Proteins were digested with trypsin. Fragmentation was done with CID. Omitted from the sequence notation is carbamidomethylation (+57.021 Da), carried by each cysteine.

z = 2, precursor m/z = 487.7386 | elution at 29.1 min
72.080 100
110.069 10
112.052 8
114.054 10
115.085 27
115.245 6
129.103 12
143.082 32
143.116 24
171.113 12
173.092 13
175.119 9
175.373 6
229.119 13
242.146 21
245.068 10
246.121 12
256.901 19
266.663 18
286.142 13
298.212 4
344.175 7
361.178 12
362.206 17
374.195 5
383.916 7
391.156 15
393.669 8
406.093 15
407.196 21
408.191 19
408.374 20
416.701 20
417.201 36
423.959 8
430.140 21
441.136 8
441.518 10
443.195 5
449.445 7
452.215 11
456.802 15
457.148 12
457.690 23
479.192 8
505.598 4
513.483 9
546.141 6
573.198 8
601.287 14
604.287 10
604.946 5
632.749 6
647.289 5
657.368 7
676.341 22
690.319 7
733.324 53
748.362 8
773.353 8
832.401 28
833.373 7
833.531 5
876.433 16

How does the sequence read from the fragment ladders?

The precursor sits at m/z 487.7386 with charge 2+, so the neutral mass is 973.463 Da.

y-ion series, C-terminus onward, starting at 19.018 (water plus a proton):
y1 175.119: +156.101 = R
y 604.287: +429.168 = a gap that this step does not resolve
y 733.324: +129.037 = E
y 832.401: +99.077 = V
From the last y ion to the whole peptide (MH+): 142.07 = perhaps A + A

b ions read from the N-terminal end; the starting point is a proton (1.007):
b2 143.082: +142.075 = perhaps A + A
b3 242.146: +99.064 = V

Partial sequence: {142.075}VE{429.168}R.

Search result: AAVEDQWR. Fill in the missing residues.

142.075 Da is AA, whose residues add up to 142.074.
429.168 Da is DQW, whose residues add up to 429.165.
Its calculated mass is 973.462 Da, and the precursor gives 973.463.

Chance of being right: 98%
Ion assignments: y1 +R 175.12, y4 +DQW 604.29, y5 +E 733.32, y6 +V 832.40, y6^2 416.70, y7^2 +A 452.22, b2 +AA 143.08, b3 +V 242.15, y2-NH3 344.18, y6-NH3^2 408.19, a2 115.09, Imm-V 72.08